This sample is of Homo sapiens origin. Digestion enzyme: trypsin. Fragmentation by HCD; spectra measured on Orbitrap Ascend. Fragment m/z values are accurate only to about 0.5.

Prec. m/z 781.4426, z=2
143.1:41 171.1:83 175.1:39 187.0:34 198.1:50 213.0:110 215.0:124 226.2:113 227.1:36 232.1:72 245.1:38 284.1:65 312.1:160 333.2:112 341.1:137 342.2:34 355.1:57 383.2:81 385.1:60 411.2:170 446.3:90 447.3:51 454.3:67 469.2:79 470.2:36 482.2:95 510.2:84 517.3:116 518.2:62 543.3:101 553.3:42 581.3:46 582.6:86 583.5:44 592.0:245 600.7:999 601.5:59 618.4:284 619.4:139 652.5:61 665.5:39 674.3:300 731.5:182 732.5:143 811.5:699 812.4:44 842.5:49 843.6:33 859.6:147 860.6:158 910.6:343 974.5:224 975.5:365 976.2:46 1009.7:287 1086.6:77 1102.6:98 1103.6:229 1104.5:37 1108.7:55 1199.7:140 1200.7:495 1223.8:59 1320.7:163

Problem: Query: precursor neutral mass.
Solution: The m/z less the proton mass (1.00728), all multiplied by 2, is 1560.871 Da.

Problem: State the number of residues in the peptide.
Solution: Residue count: 15.

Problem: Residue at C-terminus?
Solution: Arginine, symbol R.

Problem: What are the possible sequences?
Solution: {"VAAPDVVVPTLDTVR(+10)": "99%"}

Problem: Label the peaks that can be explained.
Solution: 284.1 (y2), 385.1 (y3), 811.5 (y7), 910.6 (y8), 1009.7 (y9), 1108.7 (y10), 1223.8 (y11), 1320.7 (y12), 171.1 (b2), 454.3 (b5), 553.3 (b6), 652.5 (b7), 482.2 (y4-H2O), 143.1 (a2), 812.4 (y7 M+1)

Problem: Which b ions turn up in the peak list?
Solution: b2, b5, b6 and b7.

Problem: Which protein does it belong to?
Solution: Cytoplasmic dynein 1 heavy chain 1 (DYNC1H1, Q14204), residues 2562 to 2576.

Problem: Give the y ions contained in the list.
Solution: y2, y3, y7, y8, y9, y10, y11 and y12.

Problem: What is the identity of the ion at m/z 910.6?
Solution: The signal at m/z 910.6 is annotated y8: the last 8 residues (VPTLDTVR), charge 1+.